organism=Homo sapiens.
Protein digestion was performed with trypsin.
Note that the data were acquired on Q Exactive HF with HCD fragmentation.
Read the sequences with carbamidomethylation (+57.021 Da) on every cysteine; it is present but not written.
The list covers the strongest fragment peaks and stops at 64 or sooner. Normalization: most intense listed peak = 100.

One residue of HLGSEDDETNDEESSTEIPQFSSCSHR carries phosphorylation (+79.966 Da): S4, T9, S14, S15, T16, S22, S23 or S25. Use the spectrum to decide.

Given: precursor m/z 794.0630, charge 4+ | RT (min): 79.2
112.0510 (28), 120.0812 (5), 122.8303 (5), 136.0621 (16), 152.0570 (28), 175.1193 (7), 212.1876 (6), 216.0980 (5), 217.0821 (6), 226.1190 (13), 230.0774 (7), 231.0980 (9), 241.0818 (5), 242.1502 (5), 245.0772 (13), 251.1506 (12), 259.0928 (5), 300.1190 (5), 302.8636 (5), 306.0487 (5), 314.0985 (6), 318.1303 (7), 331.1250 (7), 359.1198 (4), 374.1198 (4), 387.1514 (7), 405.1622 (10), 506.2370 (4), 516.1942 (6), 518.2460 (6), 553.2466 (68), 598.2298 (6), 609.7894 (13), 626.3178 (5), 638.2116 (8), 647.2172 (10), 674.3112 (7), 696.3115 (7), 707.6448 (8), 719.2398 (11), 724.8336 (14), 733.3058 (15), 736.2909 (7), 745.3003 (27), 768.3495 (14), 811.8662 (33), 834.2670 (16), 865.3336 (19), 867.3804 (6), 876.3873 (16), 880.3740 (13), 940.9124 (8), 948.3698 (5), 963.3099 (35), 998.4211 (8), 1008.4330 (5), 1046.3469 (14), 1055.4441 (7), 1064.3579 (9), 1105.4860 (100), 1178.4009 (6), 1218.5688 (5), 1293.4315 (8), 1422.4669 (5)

It is S4, and not T9, that fits b6 at 719.2398, b7 at 834.2670 and b8 at 963.3099. Judged by y14++ at 811.8662, b7 at 834.2670 and b8 at 963.3099, the fit is to S4 and not to S14. A modification at S4 accounts for y14++ at 811.8662, b7 at 834.2670 and b8 at 963.3099, whereas one at S15 does not. Assigned site S4: HLGS[+79.9663]EDDETNDEESSTEIPQFSSCSHR.

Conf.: 0.99
What each peak is: 175.1193 y1, 216.0980 y5+++, 733.3058 y6, 880.3740 y7, 1008.4330 y8, 1105.4860 y9, 553.2466 y9++, 1218.5688 y10, 609.7894 y10++, 674.3112 y11++, 724.8336 y12++, 768.3495 y13++, 811.8662 y14++, 876.3873 y15++, 940.9124 y16++, 998.4211 y17++, 1055.4441 y18++, 251.1506 b2, 719.2398 b6, 834.2670 b7, 963.3099 b8, 1064.3579 b9, 1178.4009 b10, 1293.4315 b11, 647.2172 b11++, 1422.4669 b12, 867.3804 y15-H2O++, 506.2370 b5-H3PO4, 736.2909 b7-H3PO4, 865.3336 b8-H3PO4, 1046.3469 b9-H2O, 598.2298 b11-H3PO4++, 638.2116 b11-H2O++, 217.0821 internal ES, 226.1190 internal PQ, 230.0774 internal ND, 231.0980 internal ET, 241.0818 internal EE-H2O, 245.0772 internal ED, 259.0928 internal EE, 300.1190 internal STE-H2O, 318.1303 internal STE, 331.1250 internal TND, 359.1198 internal NDE, 374.1198 internal DEE, 405.1622 internal ESST, 120.0812 immonium F